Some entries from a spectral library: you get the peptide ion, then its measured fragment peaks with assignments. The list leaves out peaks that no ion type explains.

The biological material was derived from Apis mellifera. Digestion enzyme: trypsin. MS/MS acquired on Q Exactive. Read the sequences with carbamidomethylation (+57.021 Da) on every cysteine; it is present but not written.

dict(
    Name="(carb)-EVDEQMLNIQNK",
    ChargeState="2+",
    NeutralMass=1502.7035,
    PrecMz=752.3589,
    peaks={173.056: (999, "b1"), 129.102: (542, "y1-H2O"), 261.155: (446, "y2"), 729.429: (419, "y6"), 359.172: (389, "internal-MLN"), 147.113: (381, "y1"), 616.339: (374, "y5"), 1232.581: (356, "y10"), 371.203: (280, "y3-H2O"), 245.077: (263, "internal-DE"), 389.214: (258, "y3"), 145.061: (248, "a1"), 372.187: (243, "y3-NH3"), 130.087: (214, "y1-NH3"), 860.460: (187, "y7"), 502.298: (156, "y4"), 373.132: (117, "internal-DEQ"), 971.495: (114, "y8-NH3"), 272.124: (107, "b2"), 344.145: (101, "internal-VDE")}
)
Certainty: high, 90%

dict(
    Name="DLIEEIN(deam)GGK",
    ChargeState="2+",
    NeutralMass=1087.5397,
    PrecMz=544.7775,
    peaks={201.123: (999, "a2"), 747.347: (639, "y7"), 129.102: (602, "y1-H2O"), 860.437: (557, "y8"), 229.118: (531, "b2"), 261.155: (420, "y3"), 147.113: (332, "y1"), 618.310: (265, "y6"), 130.086: (264, "y1-NH3"), 376.182: (234, "y4"), 489.267: (218, "y5"), 729.337: (190, "y7-H2O")}
)
Certainty: very high, 99%